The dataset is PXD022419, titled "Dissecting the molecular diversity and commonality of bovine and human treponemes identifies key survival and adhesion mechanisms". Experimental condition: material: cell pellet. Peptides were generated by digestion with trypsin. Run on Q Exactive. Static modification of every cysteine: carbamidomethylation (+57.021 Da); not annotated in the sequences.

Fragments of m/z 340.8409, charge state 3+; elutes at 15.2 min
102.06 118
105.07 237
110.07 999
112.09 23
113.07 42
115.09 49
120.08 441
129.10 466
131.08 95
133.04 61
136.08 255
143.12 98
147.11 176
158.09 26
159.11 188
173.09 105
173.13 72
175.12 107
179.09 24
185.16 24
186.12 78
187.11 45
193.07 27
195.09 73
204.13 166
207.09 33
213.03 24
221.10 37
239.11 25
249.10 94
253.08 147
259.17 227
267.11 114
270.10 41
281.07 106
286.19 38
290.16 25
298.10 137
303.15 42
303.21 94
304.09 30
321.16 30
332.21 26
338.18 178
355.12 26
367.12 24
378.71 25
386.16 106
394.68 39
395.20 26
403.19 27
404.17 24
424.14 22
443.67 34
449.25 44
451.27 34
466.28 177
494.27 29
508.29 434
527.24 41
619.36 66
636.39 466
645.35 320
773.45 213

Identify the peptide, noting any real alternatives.
SCHGLYRK, 0.90

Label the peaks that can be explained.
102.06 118 n/a
105.07 237 n/a
110.07 999 imm(H)
112.09 23 imm(R-NH3)
113.07 42 n/a
115.09 49 n/a
120.08 441 n/a
129.10 466 y1-H2O
131.08 95 n/a
133.04 61 imm(C(cam))
136.08 255 imm(Y)
143.12 98 n/a
147.11 176 y1
158.09 26 n/a
159.11 188 n/a
173.09 105 n/a
173.13 72 n/a
175.12 107 n/a
179.09 24 n/a
185.16 24 n/a
186.12 78 n/a
187.11 45 n/a
193.07 27 b3²⁺
195.09 73 n/a
204.13 166 n/a
207.09 33 n/a
213.03 24 n/a
221.10 37 n/a
239.11 25 n/a
249.10 94 n/a
253.08 147 n/a
259.17 227 n/a
267.11 114 n/a
270.10 41 n/a
281.07 106 n/a
286.19 38 y2-NH3
290.16 25 n/a
298.10 137 n/a
303.15 42 n/a
303.21 94 n/a
304.09 30 n/a
321.16 30 n/a
332.21 26 n/a
338.18 178 n/a
355.12 26 int(CHG)
367.12 24 b3-H2O
378.71 25 y6-NH3²⁺
386.16 106 n/a
394.68 39 n/a
395.20 26 n/a
403.19 27 n/a
404.17 24 n/a
424.14 22 b4-H2O
443.67 34 n/a
449.25 44 y3-NH3
451.27 34 n/a
466.28 177 y3
494.27 29 n/a
508.29 434 n/a
527.24 41 n/a
619.36 66 y5-NH3
636.39 466 y5
645.35 320 n/a
773.45 213 y6

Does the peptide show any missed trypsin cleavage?
No cut occurred after R7, so the count is 1.